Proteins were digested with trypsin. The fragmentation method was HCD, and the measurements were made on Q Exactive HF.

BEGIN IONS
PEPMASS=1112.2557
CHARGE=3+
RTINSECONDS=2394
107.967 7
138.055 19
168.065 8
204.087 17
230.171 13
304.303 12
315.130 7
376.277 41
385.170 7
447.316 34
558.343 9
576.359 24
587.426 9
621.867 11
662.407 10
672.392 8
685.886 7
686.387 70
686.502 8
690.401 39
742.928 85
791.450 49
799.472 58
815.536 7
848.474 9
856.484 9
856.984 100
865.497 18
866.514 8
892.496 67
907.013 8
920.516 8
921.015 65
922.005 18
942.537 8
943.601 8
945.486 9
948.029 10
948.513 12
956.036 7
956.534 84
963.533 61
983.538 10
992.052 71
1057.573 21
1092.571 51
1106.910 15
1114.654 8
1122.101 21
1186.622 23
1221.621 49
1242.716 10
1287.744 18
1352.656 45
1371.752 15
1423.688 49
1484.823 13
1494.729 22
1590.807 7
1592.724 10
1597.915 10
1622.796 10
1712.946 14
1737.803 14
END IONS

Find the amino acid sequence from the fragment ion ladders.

The neutral mass of the precursor (m/z 1112.2557, 3+) is 3333.745 Da.

Start at 19.018 (water plus a proton) and follow the y series from the C-terminus:
y1 376.277: +357.259 = K(+229.16)
y2 447.316: +71.039 = A
y3 576.359: +129.043 = E
y4 690.401: +114.042 = N
y5 791.450: +101.049 = T
y6 892.496: +101.046 = T
y7 963.533: +71.037 = A
y8 1092.571: +129.038 = E
y9 1221.621: +129.050 = E
y10 1352.656: +131.035 = M
y11 1423.688: +71.032 = A
y12 1494.729: +71.041 = A
y13 1622.796: +128.067 = Q
y14 1737.803: +115.007 = D
From the final y ion to the full peptide (MH+): 1596.95 = a gap, left open

Starting from a proton (1.007), the b series reads from the N-terminus:
b1 587.426: +586.419 = K(+229.16) with the terminal +229.16
b2 686.502: +99.076 = V
b3 815.536: +129.034 = E
b4 943.601: +128.065 = Q
b6 1114.654: +171.053 = a gap consistent with G + N
b7 1242.716: +128.062 = Q
b8 1371.752: +129.036 = E
b10 1597.915: +226.163 = a gap consistent with L/I + L/I
b11 1712.946: +115.031 = D

Reading, N- to C-terminus: (tmt)-K(tmt)VEQ<gap 171.053>QE<gap 226.163>DQAAMEEATTNEAK(tmt) (unresolved stretches are given as masses).

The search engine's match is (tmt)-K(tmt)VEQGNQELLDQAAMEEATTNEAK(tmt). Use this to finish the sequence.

171.053 = GN (calculated 171.064)
226.163 = LL (calculated 226.168)
The whole peptide comes to 3333.733 Da, against 3333.745 measured.

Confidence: 0.99
Fragment ions: b_11 2+ 856.984, b_9 2+ 742.928, b_13 2+ 956.534, b_14 2+ 992.052, b_8 2+ 686.387, y_6 892.496, b_12 2+ 921.015, y_7 963.533, b_10 2+ 799.472, y_8 1092.571, y_11 1423.688, y_5 791.450, y_9 1221.621, y_10 1352.656, y_1 376.277, y_4 690.401, y_2 447.316, y_3 576.359, b_17 2+ 1186.622, y_12 1494.729, b_16 2+ 1122.101, b_15 2+ 1057.573, b_8 1371.752, b_11 1712.946, y_14 1737.803, whole tag 230.171, b_7 2+ 621.867, y_13 1622.796, b_13-NH3 2+ 948.029, b_7 1242.716, b_10 1597.915, b_14-NH3 2+ 983.538, b_1 587.426, y_3-H2O 558.343, b_11-NH3 2+ 848.474, b_2 686.502, b_6 1114.654, b_4 943.601, y_4-H2O 672.392, b_3 815.536, internal EQG 315.130